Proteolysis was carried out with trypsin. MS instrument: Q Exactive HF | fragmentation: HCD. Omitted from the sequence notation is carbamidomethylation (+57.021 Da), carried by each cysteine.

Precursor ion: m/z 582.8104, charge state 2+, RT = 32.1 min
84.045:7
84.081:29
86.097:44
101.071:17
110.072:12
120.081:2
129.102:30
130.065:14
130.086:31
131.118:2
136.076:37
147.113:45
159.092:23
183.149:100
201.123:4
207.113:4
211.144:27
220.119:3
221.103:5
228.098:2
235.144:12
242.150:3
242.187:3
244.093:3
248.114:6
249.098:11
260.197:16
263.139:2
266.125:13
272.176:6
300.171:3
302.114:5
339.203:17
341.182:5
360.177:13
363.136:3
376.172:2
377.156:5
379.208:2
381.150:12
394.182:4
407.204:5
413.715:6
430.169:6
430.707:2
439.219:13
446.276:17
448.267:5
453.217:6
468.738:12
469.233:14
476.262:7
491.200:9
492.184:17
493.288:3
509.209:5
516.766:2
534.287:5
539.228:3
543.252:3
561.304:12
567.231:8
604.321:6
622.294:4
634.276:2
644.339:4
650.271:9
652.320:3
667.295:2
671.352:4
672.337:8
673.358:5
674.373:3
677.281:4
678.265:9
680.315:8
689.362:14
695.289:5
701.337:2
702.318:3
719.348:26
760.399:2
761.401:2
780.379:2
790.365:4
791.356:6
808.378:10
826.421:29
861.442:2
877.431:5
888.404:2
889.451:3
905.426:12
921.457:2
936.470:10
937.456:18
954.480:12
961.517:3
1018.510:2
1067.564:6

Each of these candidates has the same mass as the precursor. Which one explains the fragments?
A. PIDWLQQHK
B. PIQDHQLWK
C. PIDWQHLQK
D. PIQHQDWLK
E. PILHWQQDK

Option D: PIQHQDWLK.

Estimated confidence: 99%
Fragment annotation: 147.11 is y1, 260.20 is y2, 446.28 is y3, 561.30 is y4, 689.36 is y5, 826.42 is y6, 413.72 is y6++, 954.48 is y7, 1067.56 is y8, 534.29 is y8++, 211.14 is b2, 339.20 is b3, 476.26 is b4, 604.32 is b5, 719.35 is b6, 360.18 is b6++, 905.43 is b7, 453.22 is b7++, 1018.51 is b8, 129.10 is y1-H2O, 130.09 is y1-NH3, 242.19 is y2-H2O, 671.35 is y5-H2O, 672.34 is y5-NH3, 936.47 is y7-H2O, 937.46 is y7-NH3, 468.74 is y7-H2O++, 469.23 is y7-NH3++, 701.34 is b6-H2O, 702.32 is b6-NH3, 888.40 is b7-NH3, 183.15 is a2, 448.27 is a4, 877.43 is a7, 242.15 is IQ internal, 244.09 is QD internal, 266.13 is QH internal, 272.18 is WL-CO internal, 300.17 is WL internal, 302.11 is DW internal, 379.21 is IQH internal, 381.15 is HQD internal, 394.18 is QHQ internal, 430.17 is QDW internal, 509.21 is QHQD internal, 567.23 is HQDW internal, 84.05 is imm. Q-NH3, 84.08 is imm. K-NH3, 86.10 is imm. L/I, 101.07 is imm. Q, 110.07 is imm. H, 159.09 is imm. W